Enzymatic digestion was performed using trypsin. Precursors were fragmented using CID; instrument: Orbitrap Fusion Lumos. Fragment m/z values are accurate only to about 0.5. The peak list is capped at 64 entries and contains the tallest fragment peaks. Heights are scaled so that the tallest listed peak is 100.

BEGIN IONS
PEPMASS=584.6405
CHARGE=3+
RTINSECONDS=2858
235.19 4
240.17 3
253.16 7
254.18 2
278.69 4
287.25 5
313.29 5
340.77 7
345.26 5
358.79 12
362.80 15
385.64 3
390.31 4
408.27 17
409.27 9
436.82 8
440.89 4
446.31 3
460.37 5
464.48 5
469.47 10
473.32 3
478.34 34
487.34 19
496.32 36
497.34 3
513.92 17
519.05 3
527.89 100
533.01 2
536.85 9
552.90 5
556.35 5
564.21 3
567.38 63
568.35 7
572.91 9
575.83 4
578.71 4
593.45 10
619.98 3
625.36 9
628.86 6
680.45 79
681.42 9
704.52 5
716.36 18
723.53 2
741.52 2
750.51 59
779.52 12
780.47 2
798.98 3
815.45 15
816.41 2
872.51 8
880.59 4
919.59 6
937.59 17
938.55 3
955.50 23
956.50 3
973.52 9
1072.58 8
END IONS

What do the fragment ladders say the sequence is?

The 3+ precursor ion, m/z 584.6405, has neutral mass 1750.900 Da.

Reading the y ions from the C-terminus, with water plus a proton (19.018) as the start:
y2 253.16: +234.14 = a gap (could be A + Y, or F + S, or H + P, or M(+15.99) + S, in either order)
y3 409.27: +156.11 = R
y4 496.32: +87.05 = S
y5 567.38: +71.06 = A
y6 680.45: +113.07 = L/I
y7 779.52: +99.07 = V
y8 880.59: +101.07 = T
y9 937.59: +57.00 = G
Last y ion to MH+: 814.32 = a gap (residues unknown)

b series, read from the N-terminus, starting from a proton (1.007):
b1 345.26: +344.25 = D with the terminal +229.16
b3 556.35: +211.09 = a gap (could be N + P, in either order)
b4 716.36: +160.01 = C(+57.02)
b5 815.45: +99.09 = V
b6 872.51: +57.06 = G
b7 973.52: +101.01 = T
b8 1072.58: +99.06 = V

Sequence with mass gaps: [TMT6plex]-D[211.09 Da]C[Carbamidomethyl]VGTVLASR[234.14 Da]. Read L as L or I.

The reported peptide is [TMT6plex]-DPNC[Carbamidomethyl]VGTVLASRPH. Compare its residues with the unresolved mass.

Gap 211.09 -> PN (211.096)
Gap 234.14 -> PH (234.112)
The whole peptide comes to 1750.899 Da, against 1750.900 measured.

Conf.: confident
Assignments: [(235.19, "y2-H2O"), (253.16, "y2"), (345.26, "b1"), (358.79, "b4++"), (390.31, "y7++"), (408.27, "b5++"), (409.27, "y3"), (436.82, "b6++"), (440.89, "y8++"), (469.47, "y9++"), (478.34, "b7-H2O++ or y4-H2O"), (487.34, "b7++"), (496.32, "y4"), (497.34, "y4 iso1"), (519.05, "y10++"), (527.89, "b8-H2O++"), (536.85, "b8++"), (556.35, "b3"), (567.38, "y5"), (568.35, "y5 iso1"), (593.45, "b9++"), (628.86, "b10++"), (680.45, "y6"), (681.42, "y6 iso1"), (704.52, "y13++"), (716.36, "b4"), (750.51, "b12++"), (779.52, "y7"), (780.47, "y7 iso1"), (798.98, "b13++"), (815.45, "b5"), (816.41, "b5 iso1"), (872.51, "b6"), (880.59, "y8"), (919.59, "y9-H2O"), (937.59, "y9"), (938.55, "y9 iso1"), (955.50, "b7-H2O"), (973.52, "b7"), (1072.58, "b8")]